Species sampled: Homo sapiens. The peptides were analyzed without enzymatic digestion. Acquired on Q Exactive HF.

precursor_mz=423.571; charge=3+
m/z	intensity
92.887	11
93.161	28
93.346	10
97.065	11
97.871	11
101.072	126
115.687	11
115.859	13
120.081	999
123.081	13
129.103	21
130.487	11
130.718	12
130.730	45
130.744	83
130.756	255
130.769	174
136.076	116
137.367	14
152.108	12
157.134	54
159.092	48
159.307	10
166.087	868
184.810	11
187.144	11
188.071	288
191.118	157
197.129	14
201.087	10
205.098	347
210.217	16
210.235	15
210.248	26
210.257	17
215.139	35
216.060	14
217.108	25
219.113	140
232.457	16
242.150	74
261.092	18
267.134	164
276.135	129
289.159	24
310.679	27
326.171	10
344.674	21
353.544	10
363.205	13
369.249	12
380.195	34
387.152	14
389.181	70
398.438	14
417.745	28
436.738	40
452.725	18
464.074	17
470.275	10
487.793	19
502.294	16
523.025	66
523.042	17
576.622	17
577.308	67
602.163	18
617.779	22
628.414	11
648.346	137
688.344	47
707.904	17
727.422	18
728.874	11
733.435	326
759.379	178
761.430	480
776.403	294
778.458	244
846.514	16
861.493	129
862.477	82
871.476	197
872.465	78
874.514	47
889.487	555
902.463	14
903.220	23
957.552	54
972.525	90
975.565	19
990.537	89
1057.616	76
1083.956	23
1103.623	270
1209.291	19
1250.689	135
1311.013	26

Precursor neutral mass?
1267.691 Da, i.e. (m/z − 1.00728) × 3.

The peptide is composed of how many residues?
Number of residues: 10.

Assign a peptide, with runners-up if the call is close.
RKYEAIQLTF, confident

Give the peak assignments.
166.087: y1, 267.134: y2, 577.308: b4, 289.159: b4 2+, 648.346: b5, 761.430: b6, 889.487: b7, 1103.623: b9, 871.476: b7-H2O, 872.465: b7-NH3, 436.738: b7-NH3 2+, 733.435: a6, 861.493: a7, 187.144: internal LT-CO, 197.129: internal LT-H2O, 201.087: internal EA, 215.139: internal LT, 242.150: internal IQ, 101.072: immonium Q, 120.081: immonium F, 136.076: immonium Y

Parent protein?
Structural maintenance of chromosomes protein 3 (SMC3, Q9UQE7), residues 1024 to 1033.

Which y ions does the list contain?
y1 and y2.